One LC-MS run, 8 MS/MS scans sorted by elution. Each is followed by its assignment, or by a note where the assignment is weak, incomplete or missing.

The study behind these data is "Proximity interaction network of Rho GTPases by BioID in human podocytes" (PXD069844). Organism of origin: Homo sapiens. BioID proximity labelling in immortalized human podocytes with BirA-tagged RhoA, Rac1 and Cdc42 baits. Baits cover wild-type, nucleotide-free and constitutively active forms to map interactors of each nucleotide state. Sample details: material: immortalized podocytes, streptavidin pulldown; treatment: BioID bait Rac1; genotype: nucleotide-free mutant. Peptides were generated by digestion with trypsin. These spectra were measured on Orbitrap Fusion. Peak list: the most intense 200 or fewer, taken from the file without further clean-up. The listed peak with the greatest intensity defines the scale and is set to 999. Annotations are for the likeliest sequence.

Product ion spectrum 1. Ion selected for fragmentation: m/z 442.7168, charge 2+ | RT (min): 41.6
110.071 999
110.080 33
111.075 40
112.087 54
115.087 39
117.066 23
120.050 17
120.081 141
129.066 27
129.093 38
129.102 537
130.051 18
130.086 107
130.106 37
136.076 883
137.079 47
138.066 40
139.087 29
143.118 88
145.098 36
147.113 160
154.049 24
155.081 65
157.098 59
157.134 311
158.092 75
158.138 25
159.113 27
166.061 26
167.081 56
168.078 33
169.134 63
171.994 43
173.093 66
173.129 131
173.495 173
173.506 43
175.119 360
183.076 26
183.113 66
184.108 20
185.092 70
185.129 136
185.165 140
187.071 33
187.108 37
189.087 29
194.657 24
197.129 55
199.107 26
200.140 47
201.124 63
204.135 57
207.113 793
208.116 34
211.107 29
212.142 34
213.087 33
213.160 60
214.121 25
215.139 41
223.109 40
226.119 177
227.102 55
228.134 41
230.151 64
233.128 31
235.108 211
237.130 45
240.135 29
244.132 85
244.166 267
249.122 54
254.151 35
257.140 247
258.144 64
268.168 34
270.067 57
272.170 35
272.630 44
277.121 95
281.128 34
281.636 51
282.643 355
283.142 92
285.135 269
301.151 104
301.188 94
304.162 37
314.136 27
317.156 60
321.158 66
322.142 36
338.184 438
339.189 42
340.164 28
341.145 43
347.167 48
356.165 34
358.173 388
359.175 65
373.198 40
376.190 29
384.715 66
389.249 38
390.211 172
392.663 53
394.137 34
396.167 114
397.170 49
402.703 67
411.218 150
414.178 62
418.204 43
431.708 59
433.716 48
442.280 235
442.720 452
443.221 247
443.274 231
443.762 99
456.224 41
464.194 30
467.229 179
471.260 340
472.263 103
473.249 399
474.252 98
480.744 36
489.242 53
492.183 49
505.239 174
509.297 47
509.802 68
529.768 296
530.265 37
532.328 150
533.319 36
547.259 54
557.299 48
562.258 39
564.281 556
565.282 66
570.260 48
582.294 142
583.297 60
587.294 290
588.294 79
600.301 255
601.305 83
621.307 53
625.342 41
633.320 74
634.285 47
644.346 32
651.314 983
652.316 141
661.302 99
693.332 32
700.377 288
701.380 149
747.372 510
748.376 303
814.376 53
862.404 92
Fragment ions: 147.11 (y1), 244.13 (y2), 301.15 (y3), 358.17 (y4), 471.26 (y5), 600.30 (y6), 747.37 (y7), 285.14 (b2), 414.18 (b3), 321.16 (b6++), 129.10 (y1-H2O), 130.09 (y1-NH3), 226.12 (y2-H2O), 227.10 (y2-NH3), 283.14 (y3-H2O), 340.16 (y4-H2O), 341.15 (y4-NH3), 582.29 (y6-H2O), 396.17 (b3-H2O), 257.14 (a2), 433.72 (prec-H2O++), 442.72 (prec++), 228.13 (int(LGG)), 110.07 (imm(H)), 120.08 (imm(F)), 111.08 (imm(H) isotope), 130.11 (y1-H2O isotope), 258.14 (a2 isotope), 359.18 (y4 isotope), 397.17 (b3-H2O isotope), 443.22 (prec++ isotope), 472.26 (y5 isotope), 583.30 (y6-H2O isotope), 601.31 (y6 isotope), 748.38 (y7 isotope)
Possible peptides:
#1 HFELGGD(-h2o)K 90%
Mods: dehydration on D7; Share of listed intensity explained: 33%; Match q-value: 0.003

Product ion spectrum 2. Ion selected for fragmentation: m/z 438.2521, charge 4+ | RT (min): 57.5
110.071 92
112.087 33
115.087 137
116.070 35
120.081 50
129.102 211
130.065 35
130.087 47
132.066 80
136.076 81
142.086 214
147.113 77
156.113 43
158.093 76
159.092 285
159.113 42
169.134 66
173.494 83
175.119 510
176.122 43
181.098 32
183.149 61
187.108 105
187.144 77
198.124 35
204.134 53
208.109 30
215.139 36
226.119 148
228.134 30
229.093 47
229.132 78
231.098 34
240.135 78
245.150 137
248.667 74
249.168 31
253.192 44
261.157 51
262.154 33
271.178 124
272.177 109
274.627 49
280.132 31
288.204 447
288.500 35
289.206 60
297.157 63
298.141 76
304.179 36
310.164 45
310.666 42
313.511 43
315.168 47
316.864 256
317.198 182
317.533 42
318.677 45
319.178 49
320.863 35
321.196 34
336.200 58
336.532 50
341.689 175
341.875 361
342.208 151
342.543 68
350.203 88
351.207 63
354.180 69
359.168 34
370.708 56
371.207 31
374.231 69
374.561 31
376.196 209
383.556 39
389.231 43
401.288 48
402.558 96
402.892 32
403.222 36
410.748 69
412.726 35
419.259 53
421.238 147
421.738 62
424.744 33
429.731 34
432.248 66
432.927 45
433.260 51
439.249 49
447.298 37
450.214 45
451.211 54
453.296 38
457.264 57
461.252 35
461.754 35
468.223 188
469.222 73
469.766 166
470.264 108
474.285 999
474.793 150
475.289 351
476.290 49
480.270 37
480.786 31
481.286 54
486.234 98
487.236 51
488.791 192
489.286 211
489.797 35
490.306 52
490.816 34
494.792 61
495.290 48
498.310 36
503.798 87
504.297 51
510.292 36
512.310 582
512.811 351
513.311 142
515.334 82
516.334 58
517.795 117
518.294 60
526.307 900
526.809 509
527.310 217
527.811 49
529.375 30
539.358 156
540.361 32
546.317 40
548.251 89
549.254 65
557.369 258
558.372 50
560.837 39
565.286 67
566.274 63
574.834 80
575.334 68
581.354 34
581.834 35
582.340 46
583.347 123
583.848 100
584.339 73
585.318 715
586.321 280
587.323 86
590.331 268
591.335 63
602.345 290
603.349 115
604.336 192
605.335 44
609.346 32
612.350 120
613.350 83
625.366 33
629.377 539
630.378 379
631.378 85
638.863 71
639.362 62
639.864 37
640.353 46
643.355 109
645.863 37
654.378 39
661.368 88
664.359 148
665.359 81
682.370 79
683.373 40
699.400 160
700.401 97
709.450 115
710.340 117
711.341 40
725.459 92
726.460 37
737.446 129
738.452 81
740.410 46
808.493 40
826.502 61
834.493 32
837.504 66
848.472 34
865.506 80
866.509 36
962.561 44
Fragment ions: 175.12 (y1), 288.20 (y2), 474.29 (y3), 602.35 (y4), 699.40 (y5), 350.20 (y5++), 654.38 (y10++), 315.17 (b2), 421.24 (b6++), 469.77 (b7++), 313.51 (b7+++), 526.31 (b8++), 574.83 (b9++), 383.56 (b9+++), 638.86 (b10++), 158.09 (y1-NH3), 271.18 (y2-NH3), 229.13 (y3-NH3++), 585.32 (y4-NH3), 682.37 (y5-NH3), 341.69 (y5-NH3++), 581.83 (y9-NH3++), 645.86 (y10-NH3++), 297.16 (b2-H2O), 298.14 (b2-NH3), 412.73 (b6-NH3++), 461.25 (b7-NH3++), 517.80 (b8-NH3++), 159.11 (a1), 198.12 (int(PQ-CO)), 226.12 (int(PQ)), 371.21 (int(KQN)), 527.31 (int(KQNR)), 112.09 (imm(R-NH3)), 159.09 (imm(W)), 176.12 (y1 isotope), 289.21 (y2 isotope), 421.74 (b6++ isotope), 461.75 (b7-NH3++ isotope), 470.26 (b7++ isotope), 475.29 (y3 isotope), 476.29 (y3 2nd isotope), 518.29 (b8-NH3++ isotope), 526.81 (b8++ isotope), 575.33 (b9++ isotope), 582.34 (y9-NH3++ isotope), 586.32 (y4-NH3 isotope), 587.32 (y4-NH3 2nd isotope), 603.35 (y4 isotope), 639.36 (b10++ isotope), 639.86 (b10++ 2nd isotope), 683.37 (y5-NH3 isotope), 700.40 (y5 isotope)
Possible peptides:
#1 K(cm)QKQNRPIPQWIR 70%
#2 other 30%

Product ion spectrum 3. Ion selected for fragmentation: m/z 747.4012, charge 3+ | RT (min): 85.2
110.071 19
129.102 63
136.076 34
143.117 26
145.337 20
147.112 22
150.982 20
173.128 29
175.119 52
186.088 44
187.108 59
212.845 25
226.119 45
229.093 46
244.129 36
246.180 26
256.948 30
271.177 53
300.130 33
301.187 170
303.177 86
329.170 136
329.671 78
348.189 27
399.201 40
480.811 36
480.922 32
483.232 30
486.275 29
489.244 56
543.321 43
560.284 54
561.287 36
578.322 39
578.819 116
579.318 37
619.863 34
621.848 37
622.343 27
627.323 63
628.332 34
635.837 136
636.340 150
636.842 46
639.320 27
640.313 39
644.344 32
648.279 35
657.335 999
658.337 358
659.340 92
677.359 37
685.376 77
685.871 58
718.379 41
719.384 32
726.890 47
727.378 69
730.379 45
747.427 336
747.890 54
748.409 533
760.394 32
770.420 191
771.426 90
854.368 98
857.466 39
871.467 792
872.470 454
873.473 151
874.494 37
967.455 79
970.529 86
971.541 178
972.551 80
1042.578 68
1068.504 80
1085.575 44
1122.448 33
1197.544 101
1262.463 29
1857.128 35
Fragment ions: 175.12 (y1), 303.18 (y2), 489.24 (y4), 560.28 (y5), 657.34 (y6), 329.17 (y6++), 770.42 (y7), 871.47 (y8), 970.53 (y9), 244.13 (b2), 543.32 (b4), 971.54 (b8), 486.28 (b8++), 1042.58 (b9), 578.82 (b10++), 635.84 (b11++), 685.38 (b12++), 639.32 (y6-H2O), 640.31 (y6-NH3), 226.12 (b2-H2O), 627.32 (b11-NH3++), 726.89 (b13-H2O++), 727.38 (b13-NH3++), 186.09 (int(AN)), 229.09 (int(NN)), 300.13 (int(ANN)), 399.20 (int(VANN)), 329.67 (y6++ isotope), 561.29 (y5 isotope), 579.32 (b10++ isotope), 636.34 (b11++ isotope), 636.84 (b11++ 2nd isotope), 658.34 (y6 isotope), 659.34 (y6 2nd isotope), 771.43 (y7 isotope), 872.47 (y8 isotope), 873.47 (y8 2nd isotope), 972.55 (b8 isotope)
Possible peptides:
#1 DKLK(cm)SELVANNVTLPAGEQR 70%
#2 other 30%

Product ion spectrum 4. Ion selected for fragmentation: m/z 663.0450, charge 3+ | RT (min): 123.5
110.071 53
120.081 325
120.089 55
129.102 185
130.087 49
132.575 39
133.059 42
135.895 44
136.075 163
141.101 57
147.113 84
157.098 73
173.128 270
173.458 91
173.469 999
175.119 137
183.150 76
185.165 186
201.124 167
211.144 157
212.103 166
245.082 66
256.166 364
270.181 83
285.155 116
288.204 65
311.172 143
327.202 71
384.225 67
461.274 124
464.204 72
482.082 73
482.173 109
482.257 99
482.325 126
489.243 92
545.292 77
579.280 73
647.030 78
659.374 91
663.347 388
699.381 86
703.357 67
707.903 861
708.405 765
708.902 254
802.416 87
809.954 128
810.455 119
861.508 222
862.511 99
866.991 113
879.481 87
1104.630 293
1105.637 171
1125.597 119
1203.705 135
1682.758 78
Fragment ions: 147.11 (y1), 461.27 (y4), 861.51 (y8), 1104.63 (y10), 1203.71 (y11), 659.37 (y12++), 707.90 (y13++), 809.95 (y15++), 157.10 (b2), 256.17 (b3), 130.09 (y1-NH3), 699.38 (y13-NH3++), 129.10 (a2), 270.18 (int(GVI)), 311.17 (int(PNV)), 327.20 (int(GVIG)), 120.08 (imm(F)), 708.41 (y13++ isotope), 708.90 (y13++ 2nd isotope), 810.46 (y15++ isotope), 862.51 (y8 isotope), 1105.64 (y10 isotope)
Possible peptides:
#1 VGVIGFPNVGK(cm)SSIINSLK 75%
#2 other 25%

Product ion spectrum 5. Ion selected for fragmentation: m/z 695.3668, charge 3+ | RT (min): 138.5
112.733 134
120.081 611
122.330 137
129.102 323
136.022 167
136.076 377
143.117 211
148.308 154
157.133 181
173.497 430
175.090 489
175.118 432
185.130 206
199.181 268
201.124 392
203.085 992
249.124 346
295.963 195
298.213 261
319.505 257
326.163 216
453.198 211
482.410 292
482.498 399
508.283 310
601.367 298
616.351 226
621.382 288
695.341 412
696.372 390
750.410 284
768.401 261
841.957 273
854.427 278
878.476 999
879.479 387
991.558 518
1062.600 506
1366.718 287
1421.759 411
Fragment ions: 175.12 (y1), 508.28 (y3), 621.38 (y4), 750.41 (y5), 878.48 (y6), 991.56 (y7), 1062.60 (y8), 1421.76 (y12), 203.09 (b2), 175.09 (a2), 157.13 (int(AI-CO)), 185.13 (int(AI)), 201.12 (int(VT)), 249.12 (int(TF)), 120.08 (imm(F)), 879.48 (y6 isotope)
Possible peptides:
#1 MAVTFIGNSTAIQELFK(cm)R 75%
#2 other 25%

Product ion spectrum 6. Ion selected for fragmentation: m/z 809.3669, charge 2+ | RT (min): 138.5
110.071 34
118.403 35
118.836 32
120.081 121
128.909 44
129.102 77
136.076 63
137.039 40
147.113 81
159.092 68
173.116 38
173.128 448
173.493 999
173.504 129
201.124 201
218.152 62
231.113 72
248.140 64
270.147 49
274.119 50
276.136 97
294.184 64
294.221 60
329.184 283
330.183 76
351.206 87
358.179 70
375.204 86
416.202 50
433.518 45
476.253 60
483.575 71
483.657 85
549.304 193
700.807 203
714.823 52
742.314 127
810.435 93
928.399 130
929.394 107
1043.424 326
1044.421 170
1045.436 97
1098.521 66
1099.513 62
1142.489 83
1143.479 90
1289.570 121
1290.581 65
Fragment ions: 147.11 (y1), 294.18 (y2), 351.21 (y3), 549.30 (y5), 928.40 (y7), 1043.42 (y8), 1142.49 (y9), 1289.57 (y10), 201.12 (b2), 329.18 (b3), 476.25 (b4), 129.10 (y1-H2O), 700.81 (y11-NH3++), 173.13 (a2), 248.14 (int(QF-CO)), 276.14 (int(QF)), 375.20 (int(QFV)), 120.08 (imm(F)), 159.09 (imm(W)), 929.39 (y7 isotope), 1044.42 (y8 isotope), 1290.58 (y10 isotope)
Possible peptides:
#1 SIQFVDW(diox)C(cm)PTGFK 85%
#2 other 15%
Mods: dioxidation on W7 and carboxymethylation on C8; Share of listed intensity explained: 54%; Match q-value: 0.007

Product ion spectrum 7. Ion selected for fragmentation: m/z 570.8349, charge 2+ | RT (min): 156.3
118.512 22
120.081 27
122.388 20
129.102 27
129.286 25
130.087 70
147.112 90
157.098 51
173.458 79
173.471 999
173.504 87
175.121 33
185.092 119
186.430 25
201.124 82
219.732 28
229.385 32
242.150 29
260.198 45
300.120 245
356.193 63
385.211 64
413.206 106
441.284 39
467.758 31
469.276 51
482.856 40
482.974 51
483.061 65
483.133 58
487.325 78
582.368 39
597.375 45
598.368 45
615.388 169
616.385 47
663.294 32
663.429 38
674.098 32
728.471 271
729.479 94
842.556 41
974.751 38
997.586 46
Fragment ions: 147.11 (y1), 260.20 (y2), 487.33 (y4), 615.39 (y5), 728.47 (y6), 185.09 (b2), 300.12 (b3), 413.21 (b4), 129.10 (y1-H2O), 130.09 (y1-NH3), 157.10 (a2), 385.21 (a4), 356.19 (int(LQN)), 469.28 (int(LLQN)), 729.48 (y6 isotope)
Possible peptides:
#1 (fo)-GVDLLQNLIK 85%
#2 other 15%
Mods: formylation on the N-terminus; Share of listed intensity explained: 42%; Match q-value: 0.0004

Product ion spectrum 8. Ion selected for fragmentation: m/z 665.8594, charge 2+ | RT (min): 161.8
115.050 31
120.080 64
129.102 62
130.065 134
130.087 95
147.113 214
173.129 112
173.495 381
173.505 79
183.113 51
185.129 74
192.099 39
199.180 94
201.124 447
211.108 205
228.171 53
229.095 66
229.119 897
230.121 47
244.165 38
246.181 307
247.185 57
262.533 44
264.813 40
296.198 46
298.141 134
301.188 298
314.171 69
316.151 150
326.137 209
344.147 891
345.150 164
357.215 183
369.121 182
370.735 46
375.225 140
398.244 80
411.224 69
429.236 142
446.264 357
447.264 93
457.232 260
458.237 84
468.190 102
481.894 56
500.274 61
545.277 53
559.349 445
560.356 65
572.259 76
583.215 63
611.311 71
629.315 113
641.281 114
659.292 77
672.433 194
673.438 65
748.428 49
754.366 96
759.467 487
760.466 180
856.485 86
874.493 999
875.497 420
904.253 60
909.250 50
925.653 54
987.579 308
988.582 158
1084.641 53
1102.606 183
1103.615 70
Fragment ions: 147.11 (y1), 246.18 (y2), 375.23 (y3), 446.26 (y4), 559.35 (y5), 672.43 (y6), 759.47 (y7), 874.49 (y8), 987.58 (y9), 1102.61 (y10), 229.12 (b2), 344.15 (b3), 457.23 (b4), 572.26 (b5), 659.29 (b6), 129.10 (y1-H2O), 130.09 (y1-NH3), 228.17 (y2-H2O), 357.22 (y3-H2O), 429.24 (y4-NH3), 856.49 (y8-H2O), 211.11 (b2-H2O), 326.14 (b3-H2O), 641.28 (b6-H2O), 754.37 (b7-H2O), 201.12 (a2), 316.15 (a3), 185.13 (int(IA)), 314.17 (int(IAE)), 230.12 (b2 isotope), 247.19 (y2 isotope), 345.15 (b3 isotope), 447.26 (y4 isotope), 458.24 (b4 isotope), 560.36 (y5 isotope), 673.44 (y6 isotope), 760.47 (y7 isotope), 875.50 (y8 isotope), 988.58 (y9 isotope), 1103.62 (y10 isotope)
Possible peptides:
#1 (fo)-SLDLDSIIAEVK 85%
#2 S(fo)LDLDSIIAEVK 5%
The peaks do not settle the modification site.
Mods: formylation on the N-terminus; Share of listed intensity explained: 77%; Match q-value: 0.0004